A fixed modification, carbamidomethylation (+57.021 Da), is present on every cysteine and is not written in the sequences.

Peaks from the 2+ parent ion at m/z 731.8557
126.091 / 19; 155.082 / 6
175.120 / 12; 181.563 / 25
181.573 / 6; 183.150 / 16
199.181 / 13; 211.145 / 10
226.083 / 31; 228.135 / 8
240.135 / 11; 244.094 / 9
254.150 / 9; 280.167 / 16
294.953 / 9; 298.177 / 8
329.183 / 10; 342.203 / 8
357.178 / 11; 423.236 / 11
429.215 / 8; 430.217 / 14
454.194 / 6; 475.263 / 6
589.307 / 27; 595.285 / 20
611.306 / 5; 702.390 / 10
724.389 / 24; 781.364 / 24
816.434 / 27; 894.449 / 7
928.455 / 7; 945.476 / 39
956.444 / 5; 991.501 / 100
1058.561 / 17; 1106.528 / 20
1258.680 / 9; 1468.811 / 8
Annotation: {"y1 +R": 175.120, "y3 +FT": 423.236, "y5 +GD": 595.285, "y6 +W": 781.364, "y7 +L": 894.449, "y8 +P": 991.501, "y9 +D": 1106.528, "b2 +(ac)-SN": 244.094, "b3 +L": 357.178, "b2-H2O": 226.083, "b4-H2O": 454.194, "a3": 329.183, "internal-PL-CO": 183.150, "internal-PL": 211.145, "internal-NL": 228.135}
Likeliest peptide: (ac)-SNLDPLWGDFTR (85%)
Modifications: acetylation on the N-terminus
Calculated monoisotopic mass: 1461.6888 Da
Share of listed intensity explained: 47%
Backbone bonds with an ion: 8 of 11
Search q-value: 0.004
From protein: Uncharacterized protein YMR209C (YMR209C, Q03648)
Protein positions: 331-342

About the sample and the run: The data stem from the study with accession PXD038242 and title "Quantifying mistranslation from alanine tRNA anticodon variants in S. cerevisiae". Sample: Saccharomyces cerevisiae. Sample details: material: cells; medium: medium lacking leucine and uracil. Digestion of the proteins employed trypsin. Note that the data were acquired on Orbitrap Eclipse with HCD fragmentation.